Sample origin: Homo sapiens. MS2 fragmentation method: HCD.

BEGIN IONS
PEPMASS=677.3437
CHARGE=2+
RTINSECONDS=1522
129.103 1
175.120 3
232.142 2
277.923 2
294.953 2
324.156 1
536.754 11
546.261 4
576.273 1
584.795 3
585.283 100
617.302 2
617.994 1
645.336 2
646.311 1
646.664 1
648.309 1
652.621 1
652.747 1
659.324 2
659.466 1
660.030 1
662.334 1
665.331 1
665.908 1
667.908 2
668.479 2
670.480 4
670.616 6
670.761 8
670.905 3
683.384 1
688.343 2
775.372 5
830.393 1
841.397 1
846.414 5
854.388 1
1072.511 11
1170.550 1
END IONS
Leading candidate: LAPPEASAAGGAQ(deam)GR, probability 0.99
Elemental formula: C56H92N18O21 | Bond coverage: 9 of 14 | Taxon: Homo sapiens | Order not shown by the fragments: L1-A2, P4-E5, G10-Q13
Peak assignments: y1 (175.120), y2 (232.142), y6 (546.261), y7 (617.302), y8 (688.343), y9 (775.372), y10 (846.414), y12 (1072.511), y12²⁺ (536.754), y13²⁺ (585.283), y13-H2O²⁺ (576.273), int(PPE) (324.156)